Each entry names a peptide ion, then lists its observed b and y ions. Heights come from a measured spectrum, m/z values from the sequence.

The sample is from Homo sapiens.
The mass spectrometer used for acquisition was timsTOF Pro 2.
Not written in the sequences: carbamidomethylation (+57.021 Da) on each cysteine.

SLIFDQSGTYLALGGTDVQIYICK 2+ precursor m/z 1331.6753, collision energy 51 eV
307.143	100	y2
314.207	38	b3
420.228	11	y3
461.276	56	b4
576.303	10	b5
583.291	40	y4
696.375	12	y5
704.361	20	b6
791.393	23	b7
824.433	40	y6
923.502	10	y7
949.463	22	b9
1038.529	47	y8
1112.526	23	b10
1196.598	11	y10
1225.610	10	b11
1253.620	34	y11
1296.647	10	b12
1366.703	23	y12
1409.731	10	b13
1437.741	44	y13
1466.753	11	b14
1523.774	24	b15
1550.825	41	y14
1624.822	23	b16